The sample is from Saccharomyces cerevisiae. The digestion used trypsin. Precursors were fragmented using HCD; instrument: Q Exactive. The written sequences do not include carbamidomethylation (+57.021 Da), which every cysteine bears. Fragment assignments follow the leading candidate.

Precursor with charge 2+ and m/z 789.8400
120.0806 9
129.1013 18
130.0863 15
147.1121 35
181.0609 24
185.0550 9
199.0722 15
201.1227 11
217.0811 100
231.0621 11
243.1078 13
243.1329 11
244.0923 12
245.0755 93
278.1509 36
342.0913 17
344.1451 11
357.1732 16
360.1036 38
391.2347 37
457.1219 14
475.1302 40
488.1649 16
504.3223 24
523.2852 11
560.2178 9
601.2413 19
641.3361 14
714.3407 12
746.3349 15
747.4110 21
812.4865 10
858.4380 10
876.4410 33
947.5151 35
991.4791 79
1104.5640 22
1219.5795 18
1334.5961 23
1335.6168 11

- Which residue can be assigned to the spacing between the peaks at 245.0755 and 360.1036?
  For a gap of 115.0281, the match is aspartate (D), with residue mass 115.0269.

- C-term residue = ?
  Lysine, i.e. K.

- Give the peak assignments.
  y1	147.1121
y2	278.1509
y3	391.2347
y4	504.3223
y6	747.4110
y7	876.4410
y8	991.4791
y9	1104.5640
y10	1219.5795
y11	1334.5961
b2	245.0755
b3	360.1036
b4	475.1302
y1-H2O	129.1013
y1-NH3	130.0863
y7-H2O	858.4380
b3-H2O	342.0913
b4-H2O	457.1219
a2	217.0811
internal DD	231.0621
internal EL	243.1329
internal EN	244.0923
internal DDL	344.1451
internal NEL	357.1732

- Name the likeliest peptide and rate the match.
  DEDDLDENELLMK
Assignment confidence: 99%

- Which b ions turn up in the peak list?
  b2, b3 and b4.

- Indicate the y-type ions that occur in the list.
  y1, y2, y3, y4, y6, y7, y8, y9, y10 and y11.